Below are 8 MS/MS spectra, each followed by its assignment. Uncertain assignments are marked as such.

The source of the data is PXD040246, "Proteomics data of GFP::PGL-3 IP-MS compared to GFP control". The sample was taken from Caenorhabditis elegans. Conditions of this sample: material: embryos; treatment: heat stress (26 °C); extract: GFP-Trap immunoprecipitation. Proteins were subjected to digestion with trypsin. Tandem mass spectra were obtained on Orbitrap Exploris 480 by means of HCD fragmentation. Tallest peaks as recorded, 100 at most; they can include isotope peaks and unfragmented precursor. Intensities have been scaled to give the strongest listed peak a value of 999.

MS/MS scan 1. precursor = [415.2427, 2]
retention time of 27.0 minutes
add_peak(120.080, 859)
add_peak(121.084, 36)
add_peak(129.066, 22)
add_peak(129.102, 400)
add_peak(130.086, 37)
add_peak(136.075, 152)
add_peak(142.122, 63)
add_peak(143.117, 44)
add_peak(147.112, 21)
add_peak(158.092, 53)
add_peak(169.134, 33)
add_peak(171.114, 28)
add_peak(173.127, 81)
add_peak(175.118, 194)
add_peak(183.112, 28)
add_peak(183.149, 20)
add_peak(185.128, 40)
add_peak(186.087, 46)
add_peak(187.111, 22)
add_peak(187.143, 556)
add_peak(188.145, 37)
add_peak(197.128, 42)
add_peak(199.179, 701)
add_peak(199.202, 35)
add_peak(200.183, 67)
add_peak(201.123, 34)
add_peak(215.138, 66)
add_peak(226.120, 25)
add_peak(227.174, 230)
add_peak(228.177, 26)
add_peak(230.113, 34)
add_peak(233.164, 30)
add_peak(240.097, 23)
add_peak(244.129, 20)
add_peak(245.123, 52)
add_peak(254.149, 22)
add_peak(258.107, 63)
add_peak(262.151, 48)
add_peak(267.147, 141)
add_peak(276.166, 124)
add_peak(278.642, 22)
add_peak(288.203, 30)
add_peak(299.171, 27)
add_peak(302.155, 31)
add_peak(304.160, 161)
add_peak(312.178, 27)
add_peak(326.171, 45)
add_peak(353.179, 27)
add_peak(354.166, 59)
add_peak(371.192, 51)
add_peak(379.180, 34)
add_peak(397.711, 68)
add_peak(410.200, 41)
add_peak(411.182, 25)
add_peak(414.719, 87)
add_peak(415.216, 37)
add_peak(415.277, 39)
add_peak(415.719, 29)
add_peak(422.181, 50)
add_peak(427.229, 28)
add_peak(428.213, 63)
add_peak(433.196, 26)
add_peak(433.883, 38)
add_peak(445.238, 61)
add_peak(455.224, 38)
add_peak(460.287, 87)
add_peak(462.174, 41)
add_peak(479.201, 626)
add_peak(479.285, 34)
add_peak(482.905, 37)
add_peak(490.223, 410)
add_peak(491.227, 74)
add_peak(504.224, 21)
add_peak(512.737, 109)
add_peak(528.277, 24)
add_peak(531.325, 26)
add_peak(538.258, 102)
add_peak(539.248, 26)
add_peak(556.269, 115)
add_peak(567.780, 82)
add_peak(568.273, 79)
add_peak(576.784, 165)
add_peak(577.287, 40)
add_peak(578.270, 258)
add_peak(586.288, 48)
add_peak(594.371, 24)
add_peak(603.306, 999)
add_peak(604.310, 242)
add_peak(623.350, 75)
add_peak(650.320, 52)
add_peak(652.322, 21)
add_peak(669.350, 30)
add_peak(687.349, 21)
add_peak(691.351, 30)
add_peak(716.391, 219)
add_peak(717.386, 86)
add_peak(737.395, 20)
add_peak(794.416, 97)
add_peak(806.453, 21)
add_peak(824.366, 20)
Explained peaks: 175.118: y1 +R, 304.160: y2 +E, 490.223: y4 +GE, 603.306: y5 +L, 302.155: y5(2+), 716.391: y6 +L, 227.174: b2 +LL, 158.092: y1-NH3, 199.179: a2, 200.183: a2+i, 228.177: b2+i, 491.227: y4+i, 604.310: y5+i
Possible sequences:
1. LLLGEER (0.98)
Mods: none | Elemental formula: C36H64N10O12 | Mass error: +0.4 ppm | Residues the ladder does not order: G4-E5

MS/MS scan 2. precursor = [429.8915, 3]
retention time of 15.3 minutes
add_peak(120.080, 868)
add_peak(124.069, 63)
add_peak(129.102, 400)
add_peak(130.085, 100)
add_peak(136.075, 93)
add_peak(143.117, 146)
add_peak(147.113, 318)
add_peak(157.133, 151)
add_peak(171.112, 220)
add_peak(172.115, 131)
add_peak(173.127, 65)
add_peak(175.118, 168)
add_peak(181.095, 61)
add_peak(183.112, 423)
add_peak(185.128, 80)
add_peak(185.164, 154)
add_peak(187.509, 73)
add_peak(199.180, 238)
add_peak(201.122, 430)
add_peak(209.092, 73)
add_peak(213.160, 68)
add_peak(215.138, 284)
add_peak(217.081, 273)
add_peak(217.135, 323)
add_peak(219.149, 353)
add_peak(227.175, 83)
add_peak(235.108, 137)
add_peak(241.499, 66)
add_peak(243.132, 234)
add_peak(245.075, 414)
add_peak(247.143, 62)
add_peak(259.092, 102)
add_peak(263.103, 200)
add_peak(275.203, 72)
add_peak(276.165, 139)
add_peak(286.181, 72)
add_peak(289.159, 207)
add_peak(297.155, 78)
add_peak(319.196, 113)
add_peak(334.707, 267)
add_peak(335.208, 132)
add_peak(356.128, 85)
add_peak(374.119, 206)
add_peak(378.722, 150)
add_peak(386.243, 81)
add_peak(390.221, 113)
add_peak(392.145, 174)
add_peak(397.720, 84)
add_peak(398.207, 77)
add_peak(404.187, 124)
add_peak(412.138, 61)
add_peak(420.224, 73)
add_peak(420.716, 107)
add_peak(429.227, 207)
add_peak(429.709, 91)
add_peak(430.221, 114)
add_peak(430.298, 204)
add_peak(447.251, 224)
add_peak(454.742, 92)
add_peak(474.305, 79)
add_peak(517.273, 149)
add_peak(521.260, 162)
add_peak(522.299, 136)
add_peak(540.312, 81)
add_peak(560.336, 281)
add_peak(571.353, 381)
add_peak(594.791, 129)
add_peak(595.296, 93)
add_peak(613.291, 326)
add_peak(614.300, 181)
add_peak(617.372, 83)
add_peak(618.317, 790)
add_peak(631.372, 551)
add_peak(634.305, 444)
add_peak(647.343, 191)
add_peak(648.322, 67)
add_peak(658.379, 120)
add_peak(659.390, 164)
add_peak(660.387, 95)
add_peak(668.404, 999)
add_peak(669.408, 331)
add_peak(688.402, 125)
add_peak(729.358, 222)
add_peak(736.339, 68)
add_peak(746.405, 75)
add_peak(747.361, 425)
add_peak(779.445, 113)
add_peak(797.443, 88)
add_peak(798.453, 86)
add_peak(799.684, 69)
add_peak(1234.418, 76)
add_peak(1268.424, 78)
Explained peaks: 147.113: y1 +K, 275.203: y2 +K, 474.305: y4 +AQ, 571.353: y5 +P, 286.181: y5(2+), 668.404: y6 +P, 334.707: y6(2+), 797.443: y7 +E, 521.260: y9(2+) +DE, 594.791: y10(2+) +F, 247.143: b2 +VF, 129.102: y1-H2O, 130.085: y1-NH3, 386.243: y3-NH3, 779.445: y7-H2O, 390.221: y7-H2O(2+), 454.742: y8-H2O(2+), 219.149: a2, 297.155: int. PAQ, 374.119: int. DEE, 392.145: int. FDE, 522.299: int. PPAQK, 120.080: immonium F, 335.208: y6(2+)+i, 595.296: y10(2+)+i, 669.408: y6+i, 798.453: y7+i
Possible sequences:
1. VFDEEPPAQKK (0.99)
Mods: none | Elemental formula: C58H90N14O19 | Mass error: +1.6 ppm | Residues the ladder does not order: D3-E4, A8-Q9

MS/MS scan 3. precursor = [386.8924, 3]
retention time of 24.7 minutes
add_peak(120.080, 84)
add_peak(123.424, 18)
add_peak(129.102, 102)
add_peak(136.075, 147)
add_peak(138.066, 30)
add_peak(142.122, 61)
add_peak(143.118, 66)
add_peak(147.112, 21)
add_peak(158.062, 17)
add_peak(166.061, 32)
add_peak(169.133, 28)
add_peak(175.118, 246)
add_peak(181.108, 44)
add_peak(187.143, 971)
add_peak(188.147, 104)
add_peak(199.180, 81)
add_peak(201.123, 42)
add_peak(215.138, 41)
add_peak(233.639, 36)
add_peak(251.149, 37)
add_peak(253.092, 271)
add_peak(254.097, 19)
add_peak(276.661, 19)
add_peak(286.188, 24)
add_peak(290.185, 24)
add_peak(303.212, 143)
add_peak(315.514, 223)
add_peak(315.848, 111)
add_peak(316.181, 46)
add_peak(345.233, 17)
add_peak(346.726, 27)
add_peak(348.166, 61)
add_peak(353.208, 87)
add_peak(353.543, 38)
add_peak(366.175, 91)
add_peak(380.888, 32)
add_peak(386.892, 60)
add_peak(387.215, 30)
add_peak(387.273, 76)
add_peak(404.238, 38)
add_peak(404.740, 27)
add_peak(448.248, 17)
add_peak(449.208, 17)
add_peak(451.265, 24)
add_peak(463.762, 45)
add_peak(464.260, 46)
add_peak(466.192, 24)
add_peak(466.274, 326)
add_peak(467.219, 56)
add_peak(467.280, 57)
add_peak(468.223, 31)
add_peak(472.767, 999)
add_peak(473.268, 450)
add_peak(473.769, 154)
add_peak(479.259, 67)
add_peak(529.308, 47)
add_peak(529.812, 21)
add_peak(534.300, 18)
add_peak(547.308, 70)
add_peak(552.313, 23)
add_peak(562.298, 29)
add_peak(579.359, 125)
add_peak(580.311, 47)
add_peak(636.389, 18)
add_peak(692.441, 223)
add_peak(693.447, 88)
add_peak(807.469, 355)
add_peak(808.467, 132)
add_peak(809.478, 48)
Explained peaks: 175.118: y1 +R, 303.212: y2 +K, 466.274: y3 +Y, 233.639: y3(2+), 579.359: y4 +L, 290.185: y4(2+), 692.441: y5 +L, 346.726: y5(2+), 807.469: y6 +D, 404.238: y6(2+), 472.767: y7(2+) +H, 315.514: y7(3+), 529.308: y8(2+) +I, 353.208: y8(3+), 215.138: b2 +TI, 467.219: b4 +HD, 580.311: b5 +L, 286.188: y2-NH3, 463.762: y7-H2O(2+), 449.208: b4-H2O, 562.298: b5-H2O, 187.143: a2, 552.313: a5, 380.888: p-H2O(3+), 386.892: p(3+), 251.149: int. IH, 253.092: int. HD, 366.175: int. IHD, 479.259: int. IHDL, 136.075: immonium Y, 188.147: a2+i, 254.097: int. HD+i, 315.848: y7(3+)+i, 316.181: y7(3+)+2i, 353.543: y8(3+)+i, 404.740: y6(2+)+i, 464.260: y7-H2O(2+)+i, 467.280: y3+i, 468.223: b4+i, 473.268: y7(2+)+i, 473.769: y7(2+)+2i, 529.812: y8(2+)+i, 693.447: y5+i, 808.467: y6+i, 809.478: y6+2i
Possible sequences:
1. TIHDLLYKR (0.99)
Mods: none | Elemental formula: C53H87N15O14 | Mass error: -0.3 ppm | Residues the ladder does not order: none

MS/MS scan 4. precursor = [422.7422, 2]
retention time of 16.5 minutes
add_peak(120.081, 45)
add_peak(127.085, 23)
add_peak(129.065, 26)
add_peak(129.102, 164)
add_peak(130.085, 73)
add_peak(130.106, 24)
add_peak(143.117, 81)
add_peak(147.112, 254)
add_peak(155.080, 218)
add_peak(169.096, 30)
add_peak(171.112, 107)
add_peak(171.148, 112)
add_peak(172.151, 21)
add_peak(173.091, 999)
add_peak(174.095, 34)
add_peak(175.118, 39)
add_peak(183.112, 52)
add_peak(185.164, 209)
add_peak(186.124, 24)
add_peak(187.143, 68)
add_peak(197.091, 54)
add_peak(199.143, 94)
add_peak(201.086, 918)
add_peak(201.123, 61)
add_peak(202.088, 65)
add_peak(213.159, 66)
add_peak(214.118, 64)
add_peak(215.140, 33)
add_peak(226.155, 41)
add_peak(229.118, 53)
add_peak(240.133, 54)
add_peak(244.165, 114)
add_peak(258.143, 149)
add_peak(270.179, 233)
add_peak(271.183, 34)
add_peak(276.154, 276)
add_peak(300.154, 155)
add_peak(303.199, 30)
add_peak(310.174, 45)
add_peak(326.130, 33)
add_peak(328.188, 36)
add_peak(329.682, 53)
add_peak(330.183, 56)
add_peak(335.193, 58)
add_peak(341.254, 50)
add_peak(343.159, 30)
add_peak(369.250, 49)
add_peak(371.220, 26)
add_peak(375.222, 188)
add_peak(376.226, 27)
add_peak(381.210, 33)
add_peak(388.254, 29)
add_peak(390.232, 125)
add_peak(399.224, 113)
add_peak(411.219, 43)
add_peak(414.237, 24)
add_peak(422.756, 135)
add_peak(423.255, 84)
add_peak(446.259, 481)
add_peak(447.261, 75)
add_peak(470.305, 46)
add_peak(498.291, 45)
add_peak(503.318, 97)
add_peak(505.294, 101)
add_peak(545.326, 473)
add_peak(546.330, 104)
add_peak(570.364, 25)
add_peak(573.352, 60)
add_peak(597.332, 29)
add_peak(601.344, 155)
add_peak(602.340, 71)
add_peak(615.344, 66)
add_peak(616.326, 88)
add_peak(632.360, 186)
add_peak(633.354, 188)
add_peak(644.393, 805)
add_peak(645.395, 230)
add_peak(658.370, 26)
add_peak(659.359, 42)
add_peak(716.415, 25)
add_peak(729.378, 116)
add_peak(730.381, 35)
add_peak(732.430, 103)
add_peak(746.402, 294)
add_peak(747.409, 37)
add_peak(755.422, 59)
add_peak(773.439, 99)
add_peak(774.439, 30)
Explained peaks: 147.112: y1 +K, 276.154: y2 +E, 375.222: y3 +V, 446.259: y4 +A, 545.326: y5 +V, 644.393: y6 +V, 773.439: y7 +E, 201.086: b2 +AE, 300.154: b3 +V, 399.224: b4 +V, 129.102: y1-H2O, 130.085: y1-NH3, 258.143: y2-H2O, 755.422: y7-H2O, 381.210: b4-H2O, 173.091: a2, 143.117: int. VA-CO, 171.112: int. VA, 171.148: int. VV-CO, 199.143: int. VV, 201.123: int. EV-CO, 229.118: int. EV, 270.179: int. VVA, 310.174: int. EVV-H2O, 328.188: int. EVV, 369.250: int. VVAV, 130.106: y1-H2O+i, 172.151: int. VV-CO+i, 174.095: a2+i, 202.088: b2+i, 271.183: int. VVA+i, 376.226: y3+i, 447.261: y4+i, 546.330: y5+i, 645.395: y6+i, 774.439: y7+i
Possible sequences:
1. AEVVAVEK (0.99)
Mods: none | Elemental formula: C37H65N9O13 | Mass error: -0.4 ppm | Residues the ladder does not order: none

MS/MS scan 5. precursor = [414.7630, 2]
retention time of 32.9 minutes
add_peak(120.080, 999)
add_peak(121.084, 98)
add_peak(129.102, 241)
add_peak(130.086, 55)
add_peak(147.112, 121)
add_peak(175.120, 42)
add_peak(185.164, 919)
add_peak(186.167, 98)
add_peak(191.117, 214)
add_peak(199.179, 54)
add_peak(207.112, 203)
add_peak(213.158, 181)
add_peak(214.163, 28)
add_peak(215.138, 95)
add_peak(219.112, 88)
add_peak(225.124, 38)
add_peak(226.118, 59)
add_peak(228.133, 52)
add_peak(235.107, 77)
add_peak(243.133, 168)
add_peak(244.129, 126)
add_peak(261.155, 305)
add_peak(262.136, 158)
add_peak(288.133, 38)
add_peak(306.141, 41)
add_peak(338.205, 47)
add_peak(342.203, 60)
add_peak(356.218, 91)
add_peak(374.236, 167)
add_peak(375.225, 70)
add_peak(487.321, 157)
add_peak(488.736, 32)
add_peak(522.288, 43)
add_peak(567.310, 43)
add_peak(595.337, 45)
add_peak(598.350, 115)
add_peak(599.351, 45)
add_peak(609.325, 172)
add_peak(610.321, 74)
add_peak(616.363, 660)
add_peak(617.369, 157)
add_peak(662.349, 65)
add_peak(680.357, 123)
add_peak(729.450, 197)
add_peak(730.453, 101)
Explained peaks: 147.112: y1 +K, 261.155: y2 +N, 374.236: y3 +L, 487.321: y4 +L, 616.363: y5 +E, 729.450: y6 +I, 213.158: b2 +VI, 342.203: b3 +E, 129.102: y1-H2O, 130.086: y1-NH3, 244.129: y2-NH3, 598.350: y5-H2O, 356.218: y6-H2O(2+), 185.164: a2, 215.138: int. IE-CO, 225.124: int. IE-H2O, 228.133: int. LN, 243.133: int. IE, 186.167: a2+i, 214.163: b2+i, 599.351: y5-H2O+i, 617.369: y5+i, 730.453: y6+i
Possible sequences:
1. VIELLNK (0.40)
2. VLELINK (0.40)
3. VIELINK (0.20)
I/L variants: identical fragment masses.

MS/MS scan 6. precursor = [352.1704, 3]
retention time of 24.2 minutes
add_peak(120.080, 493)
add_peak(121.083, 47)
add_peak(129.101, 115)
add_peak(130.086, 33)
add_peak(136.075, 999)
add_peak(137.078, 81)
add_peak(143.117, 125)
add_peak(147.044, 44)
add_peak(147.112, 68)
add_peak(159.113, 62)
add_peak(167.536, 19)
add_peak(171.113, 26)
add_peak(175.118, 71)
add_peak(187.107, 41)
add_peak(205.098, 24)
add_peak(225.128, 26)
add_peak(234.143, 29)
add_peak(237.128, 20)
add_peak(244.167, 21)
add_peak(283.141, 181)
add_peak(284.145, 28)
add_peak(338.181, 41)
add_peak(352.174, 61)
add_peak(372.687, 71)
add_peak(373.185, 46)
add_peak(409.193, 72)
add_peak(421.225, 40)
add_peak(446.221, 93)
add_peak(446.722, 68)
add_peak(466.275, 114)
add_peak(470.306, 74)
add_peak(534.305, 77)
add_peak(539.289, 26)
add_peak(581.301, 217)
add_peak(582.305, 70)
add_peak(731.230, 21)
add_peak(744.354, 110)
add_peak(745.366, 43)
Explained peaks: 175.118: y1 +R, 338.181: y2 +Y, 466.275: y3 +K, 581.301: y4 +D, 372.687: y5(2+) +Y, 446.221: y6(2+) +F, 225.128: y3-NH3(2+), 283.141: a2, 120.080: immonium F, 136.075: immonium Y, 121.083: immonium F+i, 137.078: immonium Y+i, 284.145: a2+i, 373.185: y5(2+)+i, 446.722: y6(2+)+i, 582.305: y4+i
Possible sequences:
1. YFYDKYR (0.99)
Mods: none | Elemental formula: C52H67N11O13 | Mass error: -2.5 ppm | Residues the ladder does not order: none

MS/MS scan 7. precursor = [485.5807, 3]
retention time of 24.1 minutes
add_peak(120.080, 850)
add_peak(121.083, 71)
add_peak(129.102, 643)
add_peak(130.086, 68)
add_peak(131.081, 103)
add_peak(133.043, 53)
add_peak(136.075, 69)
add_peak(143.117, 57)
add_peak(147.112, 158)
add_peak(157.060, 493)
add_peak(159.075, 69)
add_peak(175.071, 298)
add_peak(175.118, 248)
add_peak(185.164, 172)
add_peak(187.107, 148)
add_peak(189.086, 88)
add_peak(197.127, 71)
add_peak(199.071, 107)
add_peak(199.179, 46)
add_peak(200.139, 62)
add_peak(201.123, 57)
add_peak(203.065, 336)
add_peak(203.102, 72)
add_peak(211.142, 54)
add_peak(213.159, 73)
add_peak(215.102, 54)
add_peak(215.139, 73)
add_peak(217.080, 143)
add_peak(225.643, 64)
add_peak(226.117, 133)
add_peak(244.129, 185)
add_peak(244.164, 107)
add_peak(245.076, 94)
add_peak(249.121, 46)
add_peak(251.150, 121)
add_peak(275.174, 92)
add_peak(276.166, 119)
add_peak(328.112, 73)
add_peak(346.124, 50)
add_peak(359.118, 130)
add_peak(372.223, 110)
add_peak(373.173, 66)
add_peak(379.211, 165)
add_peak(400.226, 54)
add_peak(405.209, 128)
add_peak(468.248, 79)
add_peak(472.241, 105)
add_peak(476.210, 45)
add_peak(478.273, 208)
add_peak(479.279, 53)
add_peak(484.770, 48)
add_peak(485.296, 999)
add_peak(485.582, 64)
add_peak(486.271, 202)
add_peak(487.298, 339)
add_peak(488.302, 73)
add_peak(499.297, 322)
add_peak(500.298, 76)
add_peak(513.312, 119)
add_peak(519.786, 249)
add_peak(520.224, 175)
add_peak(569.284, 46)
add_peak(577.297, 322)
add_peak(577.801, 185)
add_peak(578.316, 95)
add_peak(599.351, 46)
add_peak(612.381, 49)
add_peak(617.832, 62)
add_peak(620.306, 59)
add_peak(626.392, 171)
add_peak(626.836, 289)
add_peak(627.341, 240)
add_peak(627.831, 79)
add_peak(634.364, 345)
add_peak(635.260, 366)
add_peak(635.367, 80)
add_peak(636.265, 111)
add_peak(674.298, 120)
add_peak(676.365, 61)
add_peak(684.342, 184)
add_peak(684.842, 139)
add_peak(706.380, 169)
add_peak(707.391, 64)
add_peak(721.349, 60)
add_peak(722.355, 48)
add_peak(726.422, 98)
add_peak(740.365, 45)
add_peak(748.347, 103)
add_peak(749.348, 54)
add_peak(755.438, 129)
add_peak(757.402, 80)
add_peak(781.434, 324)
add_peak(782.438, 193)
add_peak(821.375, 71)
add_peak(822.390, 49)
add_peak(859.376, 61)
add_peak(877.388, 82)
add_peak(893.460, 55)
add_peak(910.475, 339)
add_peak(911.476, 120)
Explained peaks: 147.112: y1 +K, 244.164: y2 +P, 487.298: y4 +SR, 634.364: y5 +F, 781.434: y6 +F, 910.475: y7 +E, 519.786: y8(2+) +K, 577.297: y9(2+) +D, 626.836: y10(2+) +V, 684.342: y11(2+) +D, 203.065: b2 +SD, 674.298: b6, 821.375: b7 +F, 129.102: y1-H2O, 130.086: y1-NH3, 893.460: y7-NH3, 617.832: y10-H2O(2+), 476.210: b8-NH3(2+), 175.071: a2, 373.173: int. DKE, 405.209: int. KEF, 472.241: int. VDKE, 120.080: immonium F, 121.083: immonium F+i, 488.302: y4+i, 577.801: y9(2+)+i, 627.341: y10(2+)+i, 635.367: y5+i, 684.842: y11(2+)+i, 782.438: y6+i, 911.476: y7+i
Possible sequences:
1. SDVDKEFFSRPK (0.99)
Mods: none | Elemental formula: C65H99N17O21 | Mass error: +0.1 ppm | Residues the ladder does not order: S9-R10

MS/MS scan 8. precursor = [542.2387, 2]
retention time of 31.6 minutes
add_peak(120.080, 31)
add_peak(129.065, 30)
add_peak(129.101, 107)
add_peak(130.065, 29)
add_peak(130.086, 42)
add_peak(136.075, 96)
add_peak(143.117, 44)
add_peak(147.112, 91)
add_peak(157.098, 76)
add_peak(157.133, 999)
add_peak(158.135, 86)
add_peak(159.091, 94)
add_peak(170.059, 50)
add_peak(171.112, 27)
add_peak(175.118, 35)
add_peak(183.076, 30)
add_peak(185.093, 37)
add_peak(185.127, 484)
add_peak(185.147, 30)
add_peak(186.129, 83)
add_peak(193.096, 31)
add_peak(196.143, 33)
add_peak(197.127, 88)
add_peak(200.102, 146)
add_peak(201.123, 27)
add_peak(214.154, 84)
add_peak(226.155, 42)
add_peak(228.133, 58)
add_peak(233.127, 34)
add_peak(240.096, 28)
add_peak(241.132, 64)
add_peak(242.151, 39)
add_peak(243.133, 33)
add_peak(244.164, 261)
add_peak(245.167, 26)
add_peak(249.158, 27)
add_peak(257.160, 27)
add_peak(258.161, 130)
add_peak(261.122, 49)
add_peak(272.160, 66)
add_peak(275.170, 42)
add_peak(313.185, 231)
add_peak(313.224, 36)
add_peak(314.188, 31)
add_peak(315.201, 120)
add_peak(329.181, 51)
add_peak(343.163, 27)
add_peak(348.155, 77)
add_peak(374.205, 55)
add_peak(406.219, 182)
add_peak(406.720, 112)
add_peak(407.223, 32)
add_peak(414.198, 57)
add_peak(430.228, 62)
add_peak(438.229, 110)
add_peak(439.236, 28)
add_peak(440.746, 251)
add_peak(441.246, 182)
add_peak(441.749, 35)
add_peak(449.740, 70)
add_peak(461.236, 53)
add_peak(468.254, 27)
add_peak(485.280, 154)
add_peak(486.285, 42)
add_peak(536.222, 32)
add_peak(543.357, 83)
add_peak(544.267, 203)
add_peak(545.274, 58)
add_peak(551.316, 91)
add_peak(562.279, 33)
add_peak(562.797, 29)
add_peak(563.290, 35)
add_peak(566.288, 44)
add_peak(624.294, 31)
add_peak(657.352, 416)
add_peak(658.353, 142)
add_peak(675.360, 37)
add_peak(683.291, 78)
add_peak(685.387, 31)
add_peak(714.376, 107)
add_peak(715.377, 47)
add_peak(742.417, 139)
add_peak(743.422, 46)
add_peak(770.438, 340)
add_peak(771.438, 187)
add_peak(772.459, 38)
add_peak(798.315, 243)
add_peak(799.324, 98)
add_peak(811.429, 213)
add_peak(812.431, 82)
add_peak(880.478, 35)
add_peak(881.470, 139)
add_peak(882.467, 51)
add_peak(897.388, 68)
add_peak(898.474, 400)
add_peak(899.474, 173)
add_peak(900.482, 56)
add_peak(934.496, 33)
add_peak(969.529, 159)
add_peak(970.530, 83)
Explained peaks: 175.118: y1 +R, 536.222: y4 +NSC[Carbamidomethyl], 683.291: y5 +F, 798.315: y6 +D, 897.388: y7 +V, 258.161: a2, 120.080: immonium F, 159.091: immonium W, 799.324: y6+i
Possible sequences:
1. WVDFNSC[Carbamidomethyl]R (0.90)
Mods: carbamidomethylation on C7 | Elemental formula: C47H66N14O14S | Mass error: +2.3 ppm | Residues the ladder does not order: N5-C7